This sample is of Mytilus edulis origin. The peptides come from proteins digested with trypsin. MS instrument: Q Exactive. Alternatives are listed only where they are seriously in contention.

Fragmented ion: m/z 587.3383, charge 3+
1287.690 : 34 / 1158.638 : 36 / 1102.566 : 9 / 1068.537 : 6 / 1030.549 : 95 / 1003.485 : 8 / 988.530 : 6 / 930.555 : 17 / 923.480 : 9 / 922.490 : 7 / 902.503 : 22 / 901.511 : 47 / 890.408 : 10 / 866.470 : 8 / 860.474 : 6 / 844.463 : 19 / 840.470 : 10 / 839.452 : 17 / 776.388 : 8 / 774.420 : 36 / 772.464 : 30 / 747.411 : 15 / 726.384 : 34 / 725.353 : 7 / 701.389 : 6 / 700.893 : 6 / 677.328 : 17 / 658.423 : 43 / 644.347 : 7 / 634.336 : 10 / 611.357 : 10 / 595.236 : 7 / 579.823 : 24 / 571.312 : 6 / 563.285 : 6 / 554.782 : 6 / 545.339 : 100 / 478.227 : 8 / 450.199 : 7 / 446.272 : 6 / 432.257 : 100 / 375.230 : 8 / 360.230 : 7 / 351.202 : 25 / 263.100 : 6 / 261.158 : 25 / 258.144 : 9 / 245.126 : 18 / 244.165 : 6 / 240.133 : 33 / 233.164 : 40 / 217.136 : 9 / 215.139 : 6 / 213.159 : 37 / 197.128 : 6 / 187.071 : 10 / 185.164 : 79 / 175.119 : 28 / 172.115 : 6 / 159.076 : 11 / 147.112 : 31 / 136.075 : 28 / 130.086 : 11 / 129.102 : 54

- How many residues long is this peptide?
  A total of 15 residues.

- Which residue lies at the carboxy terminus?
  R = arginine.

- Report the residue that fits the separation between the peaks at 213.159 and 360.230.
  The match is phenylalanine (F): gap 147.071, residue mass 147.068.

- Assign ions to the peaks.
  175.119 (y1+), 185.164 (a2+), 213.159 (b2+), 233.164 (internal-FL-CO), 240.133 (internal-EK-H2O), 245.126 (y2-NH3+), 258.144 (internal-EK), 261.158 (internal-FL), 360.230 (b3+), 375.230 (y3+), 432.257 (y4+), 545.339 (y5+), 571.312 (y10-NH3++), 579.823 (y10++), 644.347 (y11++), 658.423 (y6+), 700.893 (y12++), 701.389 (y12++ 13C), 772.464 (y7+), 774.420 (y13++), 901.511 (y8+), 988.530 (b8+), 1030.549 (y9+), 1102.566 (b9+), 1158.638 (y10+), 1287.690 (y11+)

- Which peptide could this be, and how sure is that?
  IVFLEKEENILGLSR - secure, 99%